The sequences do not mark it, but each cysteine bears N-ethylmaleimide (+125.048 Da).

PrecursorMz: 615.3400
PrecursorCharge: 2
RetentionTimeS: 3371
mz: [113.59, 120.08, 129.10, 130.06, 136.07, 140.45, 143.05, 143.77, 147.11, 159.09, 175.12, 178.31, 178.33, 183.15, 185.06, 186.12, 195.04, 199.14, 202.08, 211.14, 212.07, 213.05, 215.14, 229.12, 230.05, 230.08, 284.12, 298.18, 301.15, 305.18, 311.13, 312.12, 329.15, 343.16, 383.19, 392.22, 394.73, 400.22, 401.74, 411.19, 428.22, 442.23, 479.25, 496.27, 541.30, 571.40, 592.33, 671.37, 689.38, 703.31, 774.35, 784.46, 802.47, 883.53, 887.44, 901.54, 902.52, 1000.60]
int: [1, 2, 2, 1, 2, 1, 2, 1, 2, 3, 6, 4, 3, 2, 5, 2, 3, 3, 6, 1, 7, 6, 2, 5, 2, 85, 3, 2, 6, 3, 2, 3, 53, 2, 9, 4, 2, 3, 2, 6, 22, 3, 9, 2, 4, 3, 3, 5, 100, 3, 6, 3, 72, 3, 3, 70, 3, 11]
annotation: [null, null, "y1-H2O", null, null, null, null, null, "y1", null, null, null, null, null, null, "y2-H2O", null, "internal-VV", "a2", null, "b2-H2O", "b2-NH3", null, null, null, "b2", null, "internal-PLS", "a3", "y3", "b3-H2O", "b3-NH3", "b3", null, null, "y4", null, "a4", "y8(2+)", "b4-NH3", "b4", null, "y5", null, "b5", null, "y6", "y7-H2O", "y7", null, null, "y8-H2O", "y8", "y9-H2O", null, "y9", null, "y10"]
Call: DNVVLPLSSTGK
Reliability: high
Formula: C53H92N14O19
Precursor mass error: -0.7 ppm
Backbone bonds with an ion: 9 of 11
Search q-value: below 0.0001
Observed mass: 1228.665 Da

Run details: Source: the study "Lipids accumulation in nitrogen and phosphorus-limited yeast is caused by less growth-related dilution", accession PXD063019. Species in the dataset: Yarrowia lipolytica and Rhodotorula toruloides. Sample conditions: strain: IFO0880; material: cells; method: label-free data-dependent acquisition, Orbitrap Fusion Lumos. Digestion of the proteins employed trypsin. Fragmentation technique: HCD.